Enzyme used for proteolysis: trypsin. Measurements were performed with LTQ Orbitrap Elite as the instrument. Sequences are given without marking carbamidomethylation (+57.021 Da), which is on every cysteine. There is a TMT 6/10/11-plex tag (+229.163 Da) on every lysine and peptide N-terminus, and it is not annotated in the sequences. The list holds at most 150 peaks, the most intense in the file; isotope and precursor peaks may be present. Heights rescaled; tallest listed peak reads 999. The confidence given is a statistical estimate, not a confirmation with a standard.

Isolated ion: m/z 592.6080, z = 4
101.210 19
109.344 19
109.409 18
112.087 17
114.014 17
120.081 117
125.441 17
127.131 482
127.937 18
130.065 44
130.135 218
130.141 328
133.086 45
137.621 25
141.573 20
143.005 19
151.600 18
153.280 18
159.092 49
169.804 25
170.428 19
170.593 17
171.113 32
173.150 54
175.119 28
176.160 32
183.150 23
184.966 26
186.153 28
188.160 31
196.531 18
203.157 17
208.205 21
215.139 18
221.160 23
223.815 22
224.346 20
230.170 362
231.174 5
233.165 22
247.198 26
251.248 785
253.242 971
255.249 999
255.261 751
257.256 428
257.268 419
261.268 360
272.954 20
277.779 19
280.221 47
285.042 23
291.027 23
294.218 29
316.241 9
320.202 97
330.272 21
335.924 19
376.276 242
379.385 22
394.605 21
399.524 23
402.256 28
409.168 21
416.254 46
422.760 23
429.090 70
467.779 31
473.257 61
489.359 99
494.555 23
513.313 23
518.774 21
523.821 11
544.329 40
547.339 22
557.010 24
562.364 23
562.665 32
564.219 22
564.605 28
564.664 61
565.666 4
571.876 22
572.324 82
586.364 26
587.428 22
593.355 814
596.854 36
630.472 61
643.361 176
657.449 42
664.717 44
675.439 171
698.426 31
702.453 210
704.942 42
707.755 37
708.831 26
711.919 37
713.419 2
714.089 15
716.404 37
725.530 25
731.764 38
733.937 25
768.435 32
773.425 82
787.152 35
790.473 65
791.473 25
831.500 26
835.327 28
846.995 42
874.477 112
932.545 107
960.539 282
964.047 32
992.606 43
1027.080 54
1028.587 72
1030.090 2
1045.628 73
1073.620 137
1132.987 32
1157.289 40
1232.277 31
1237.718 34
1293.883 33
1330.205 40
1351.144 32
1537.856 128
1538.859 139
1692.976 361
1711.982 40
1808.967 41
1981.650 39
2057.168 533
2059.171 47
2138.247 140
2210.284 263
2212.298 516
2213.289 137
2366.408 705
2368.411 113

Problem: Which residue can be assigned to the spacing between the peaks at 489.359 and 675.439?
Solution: The spacing comes out at 186.080. That corresponds to tryptophan (W), residue mass 186.079.

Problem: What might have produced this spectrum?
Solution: KDEELFKDWLK (very strong)

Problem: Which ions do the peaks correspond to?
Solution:
376.276  y1+
489.359  y2+
675.439  y3+
790.473  y4+
587.428  b1+
294.218  b1++
702.453  b2+
831.500  b3+
416.254  b3++
960.539  b4+
1073.620  b5+
1692.976  b8+
846.995  b8++
664.717  b10+++
932.545  a4+
1045.628  a5+
120.081  immonium F
159.092  immonium W
230.170  whole tag
127.131  reporter
130.135  reporter
130.141  reporter
231.174  whole tag M+1
791.473  y4+ M+1
Another precursor seems to contribute: DQVAFITGGGSGIGLR (3+, m/z 593.00): y1+ 175.119, b2+ 473.257, b3+ 572.324, b4+ 643.361, y8+ 716.404, y9+ 773.425, y10+ 874.477